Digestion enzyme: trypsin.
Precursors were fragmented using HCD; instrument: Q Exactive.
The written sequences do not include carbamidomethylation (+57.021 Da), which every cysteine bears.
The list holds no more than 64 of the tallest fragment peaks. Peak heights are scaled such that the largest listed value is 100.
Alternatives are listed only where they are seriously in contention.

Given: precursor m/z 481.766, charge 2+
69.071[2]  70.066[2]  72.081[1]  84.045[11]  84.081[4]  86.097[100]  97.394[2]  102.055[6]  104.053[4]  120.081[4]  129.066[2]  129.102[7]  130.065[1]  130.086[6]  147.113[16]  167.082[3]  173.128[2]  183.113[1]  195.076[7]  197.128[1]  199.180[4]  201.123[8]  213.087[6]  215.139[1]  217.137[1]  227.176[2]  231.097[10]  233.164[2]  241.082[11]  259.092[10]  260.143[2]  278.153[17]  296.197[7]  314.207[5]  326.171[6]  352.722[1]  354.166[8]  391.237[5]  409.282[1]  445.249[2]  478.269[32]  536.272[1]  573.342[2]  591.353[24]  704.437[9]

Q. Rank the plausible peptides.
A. EEILSLMK
Certainty: secure
Next best: none

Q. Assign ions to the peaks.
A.
immonium L/I: 86.097
y4: 478.269
y5: 591.353
y2: 278.153
y1: 147.113
immonium E-H2O: 84.045
b2-H2O: 241.082
a2: 231.097
b2: 259.092
y6: 704.437
b3-H2O: 354.166
internal LS: 201.123
y1-H2O: 129.102
internal ILS-H2O: 296.197
a1: 102.055
y1-NH3: 130.086
internal ILS: 314.207
y3: 391.237
immonium K-NH3: 84.081
immonium M: 104.053
internal IL-CO: 199.180
internal IL: 227.176
y2-H2O: 260.143
internal LS-CO: 173.128
internal LSLM: 445.249
y5-H2O: 573.342
internal LS-H2O: 183.113
y6++: 352.722

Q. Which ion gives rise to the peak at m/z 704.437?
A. m/z 704.437 is assigned as y6, that is, the last 6 residues (ILSLMK), charge 1+.